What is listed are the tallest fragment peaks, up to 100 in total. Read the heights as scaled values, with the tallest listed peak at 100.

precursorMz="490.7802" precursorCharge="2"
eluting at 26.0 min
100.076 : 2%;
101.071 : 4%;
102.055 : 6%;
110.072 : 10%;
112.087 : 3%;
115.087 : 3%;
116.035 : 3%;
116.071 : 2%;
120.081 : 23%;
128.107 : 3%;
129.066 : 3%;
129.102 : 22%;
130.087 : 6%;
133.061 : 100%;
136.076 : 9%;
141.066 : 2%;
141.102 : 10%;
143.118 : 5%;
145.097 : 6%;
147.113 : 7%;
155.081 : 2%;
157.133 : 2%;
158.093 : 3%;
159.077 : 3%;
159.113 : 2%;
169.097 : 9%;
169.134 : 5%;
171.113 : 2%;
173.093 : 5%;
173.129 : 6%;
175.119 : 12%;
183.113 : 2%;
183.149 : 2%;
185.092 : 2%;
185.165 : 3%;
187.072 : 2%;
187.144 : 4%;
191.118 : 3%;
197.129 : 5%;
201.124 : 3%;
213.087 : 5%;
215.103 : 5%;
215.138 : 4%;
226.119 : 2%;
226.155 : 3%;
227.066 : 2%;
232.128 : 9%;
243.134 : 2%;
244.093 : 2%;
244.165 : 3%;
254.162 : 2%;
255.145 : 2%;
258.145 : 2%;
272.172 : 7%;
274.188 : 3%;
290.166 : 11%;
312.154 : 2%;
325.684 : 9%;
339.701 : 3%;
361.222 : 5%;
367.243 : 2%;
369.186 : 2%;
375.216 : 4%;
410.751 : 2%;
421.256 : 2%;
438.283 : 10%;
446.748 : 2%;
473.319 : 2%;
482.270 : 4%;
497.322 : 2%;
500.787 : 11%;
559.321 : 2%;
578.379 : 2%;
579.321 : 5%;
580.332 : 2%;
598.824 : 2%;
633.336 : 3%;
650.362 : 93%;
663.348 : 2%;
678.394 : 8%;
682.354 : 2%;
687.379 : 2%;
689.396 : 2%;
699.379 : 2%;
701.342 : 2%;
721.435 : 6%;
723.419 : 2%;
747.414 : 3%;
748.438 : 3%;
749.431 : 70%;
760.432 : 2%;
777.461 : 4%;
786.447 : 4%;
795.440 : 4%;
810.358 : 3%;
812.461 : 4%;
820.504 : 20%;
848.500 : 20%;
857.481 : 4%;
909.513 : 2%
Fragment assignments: immonium R-NH3 (112.087); y1-NH3 (116.035); y1 (133.061); a2 (141.102); b2 (169.097); int. PD-CO (185.092); int. PD (213.087); y2-NH3 (215.103); y2 (232.128); int. RP (254.162); int. PDV (312.154); b6 2+ (325.684); int. PIR (367.243); int. RPD (369.186); b7 2+ (375.216); b4-NH3 (421.256); b4 (438.283); y8-NH3 2+ (446.748); parent-NH3 2+ (482.270); int. PIRPD (579.321); b6-NH3 (633.336); b6 (650.362); int. PIRPDV (678.394); y6-NH3 (682.354); y6 (699.379); a7 (721.435); b7 (749.431); y7-NH3 (795.440); y7 (812.461); a8 (820.504); b8 (848.500); y8 (909.513)
Candidate: APIRPDVVN
P(correct): 99%
Modified residues: none; Theoretical neutral mass: 979.5451 Da; Matched intensity: 60%; Cleavages seen: 7 of 8; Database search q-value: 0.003; Precursor neutral mass: 979.546 Da; Specificity: one end was not made by the enzyme

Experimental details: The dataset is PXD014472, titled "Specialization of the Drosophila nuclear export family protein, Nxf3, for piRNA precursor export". Sample organism: Drosophila melanogaster. Recorded for this sample: strain: w1118; material: ovary; genotype: wild type (control); time: 3-5 days old; treatment: Nxf3 immunoprecipitation; extract: anti-Nxf3 immunoprecipitate, on-bead trypsin digest. Digestion of the proteins employed trypsin. The peptide ions were fragmented by HCD; the mass spectrometer was Q Exactive HF.